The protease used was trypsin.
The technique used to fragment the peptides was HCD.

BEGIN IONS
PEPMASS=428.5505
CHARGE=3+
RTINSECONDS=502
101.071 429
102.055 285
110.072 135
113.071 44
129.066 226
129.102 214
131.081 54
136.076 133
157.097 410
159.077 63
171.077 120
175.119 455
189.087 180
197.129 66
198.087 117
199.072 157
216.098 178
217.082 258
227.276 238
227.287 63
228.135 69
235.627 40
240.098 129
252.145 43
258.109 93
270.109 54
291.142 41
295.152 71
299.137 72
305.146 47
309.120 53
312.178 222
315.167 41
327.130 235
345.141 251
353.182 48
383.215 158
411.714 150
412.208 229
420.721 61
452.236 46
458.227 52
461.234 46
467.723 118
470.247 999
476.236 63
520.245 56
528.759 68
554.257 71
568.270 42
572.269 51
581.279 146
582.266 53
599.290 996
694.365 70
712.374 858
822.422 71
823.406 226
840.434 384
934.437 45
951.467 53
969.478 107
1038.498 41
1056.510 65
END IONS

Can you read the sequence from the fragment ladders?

In neutral form, the 3+ precursor at m/z 428.5505 has a mass of 1282.630 Da.

y series, read from the C-terminus, starting from water plus a proton (19.018):
y1 175.119: +156.101 = R
y2 312.178: +137.059 = H
y3 383.215: +71.037 = A
y4 470.247: +87.032 = S
y5 599.290: +129.043 = E
y6 712.374: +113.084 = L/I
y7 840.434: +128.060 = Q
y8 969.478: +129.044 = E
y9 1056.510: +87.032 = S
Mass difference, last y ion to MH+: 227.13 = a gap that may be A + R, or L/I + N, or Q + V (this step gives no order)

Beginning at a proton (1.007), read the b ions from the N-terminus:
b? 157.097: +156.090 = a gap that may be R, or G + V (this step gives no order)
b? 228.135: +71.038 = A
b? 315.167: +87.032 = S
b? 572.269: +257.102 = a gap that may be A + W, or E + Q (this step gives no order)

Reading, N- to C-terminus: <156.090>ASEQLESAHR (unresolved stretches are given as masses). L = Leu or Ile.

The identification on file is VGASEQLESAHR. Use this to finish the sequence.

The gap of 156.090 is VG, calculated 156.090.
Total: 1282.627 Da calculated, 1282.630 Da from the precursor.

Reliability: 99%
What each peak is: 101.071 is immonium Q | 102.055 is immonium E | 110.072 is immonium H | 129.066 is int. GA | 129.102 is a2 | 131.081 is int. AS-CO | 157.097 is b2 | 159.077 is int. AS | 175.119 is y1 | 189.087 is int. SE-CO | 198.087 is int. GAS-H2O | 199.072 is int. SE-H2O | 216.098 is int. GAS | 217.082 is int. SE | 228.135 is b3 | 235.627 is y4++ | 240.098 is int. EQ-H2O | 258.109 is int. EQ | 291.142 is y5-H2O++ | 295.152 is y2-NH3 | 312.178 is y2 | 315.167 is b4 | 327.130 is int. SEQ-H2O | 345.141 is int. SEQ | 383.215 is y3 | 411.714 is y7-H2O++ | 412.208 is y7-NH3++ | 420.721 is y7++ | 452.236 is y4-H2O | 458.227 is int. SEQL | 470.247 is y4 | 476.236 is y8-H2O++ | 520.245 is y9-NH3++ | 528.759 is y9++ | 554.257 is b6-H2O | 572.269 is b6 | 581.279 is y5-H2O | 582.266 is y5-NH3 | 599.290 is y5 | 694.365 is y6-H2O | 712.374 is y6 | 822.422 is y7-H2O | 823.406 is y7-NH3 | 840.434 is y7 | 951.467 is y8-H2O | 969.478 is y8 | 1038.498 is y9-H2O | 1056.510 is y9